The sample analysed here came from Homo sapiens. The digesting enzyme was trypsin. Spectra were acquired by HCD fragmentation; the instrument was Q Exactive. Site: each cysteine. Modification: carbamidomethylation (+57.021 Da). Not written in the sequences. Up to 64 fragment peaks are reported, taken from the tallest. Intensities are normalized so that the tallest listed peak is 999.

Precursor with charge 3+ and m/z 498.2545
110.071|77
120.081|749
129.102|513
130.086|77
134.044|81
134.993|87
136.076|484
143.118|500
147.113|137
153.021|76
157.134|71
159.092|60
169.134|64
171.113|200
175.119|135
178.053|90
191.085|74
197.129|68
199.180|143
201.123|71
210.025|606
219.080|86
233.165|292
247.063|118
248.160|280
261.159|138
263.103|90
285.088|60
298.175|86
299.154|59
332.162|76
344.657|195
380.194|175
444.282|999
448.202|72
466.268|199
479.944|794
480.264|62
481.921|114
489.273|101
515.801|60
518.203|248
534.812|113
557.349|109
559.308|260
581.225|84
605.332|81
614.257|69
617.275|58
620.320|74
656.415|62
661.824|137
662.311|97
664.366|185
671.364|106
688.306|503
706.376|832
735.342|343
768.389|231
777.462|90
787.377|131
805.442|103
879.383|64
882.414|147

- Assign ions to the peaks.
  F immonium 120.081, y1-H2O 129.102, y1-NH3 130.086, a2 143.118, y1 147.113, int(PV-CO) 169.134, b2 171.113, int(PV) 197.129, int(VT) 201.123, y2 248.160, int(FD) 263.103, int(PVT) 298.175, b6 2+ 344.657, y4 444.282, int(KNCD) 518.203, y5 559.308, y11 2+ 661.824, b6 688.306, y6 706.376, b7 787.377, y7 805.442

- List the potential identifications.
  GLKNCDVFDPVTK
Confidence: 99%
Runners-up: none close

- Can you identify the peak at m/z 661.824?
  m/z 661.824: y11 2+, the last 11 residues (KNCDVFDPVTK), charge 2+.

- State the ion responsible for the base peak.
  Peak m/z 444.282 -> y4: the last 4 residues (PVTK), charge 1+.